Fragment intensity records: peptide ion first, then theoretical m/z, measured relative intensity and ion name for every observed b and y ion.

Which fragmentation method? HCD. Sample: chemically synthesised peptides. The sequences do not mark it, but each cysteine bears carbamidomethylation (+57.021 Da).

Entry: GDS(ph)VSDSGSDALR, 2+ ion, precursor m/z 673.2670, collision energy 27
173.056 2 b(2)
175.119 8 y(1)
288.203 3 y(2)
340.054 8 b(3)
359.240 6 y(3)
474.267 3 y(4)
526.154 3 b(5)
561.299 5 y(5)
618.321 21 y(6)
641.181 2 b(6)
705.353 31 y(7)
820.380 30 y(8)
907.412 100 y(9)
1006.480 7 y(10)

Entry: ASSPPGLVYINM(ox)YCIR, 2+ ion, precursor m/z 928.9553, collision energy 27
175.119 2 y(1)
610.320 5 b(7)
709.388 5 b(8)
757.878 4 y(12)^2+
806.405 100 y(13)^2+
849.921 9 y(14)^2+
872.375 6 y(6)
985.459 6 y(7)
1148.523 20 y(8)
1247.591 13 y(9)
1360.675 2 y(10)
1417.697 3 y(11)
1514.749 13 y(12)

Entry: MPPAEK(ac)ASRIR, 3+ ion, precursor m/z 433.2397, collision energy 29
175.119 3 y(1)
229.101 2 b(2)
386.743 3 y(6)^2+
451.264 3 y(7)^2+
486.783 8 y(8)^2+
535.309 100 y(9)^2+
583.836 34 y(10)^2+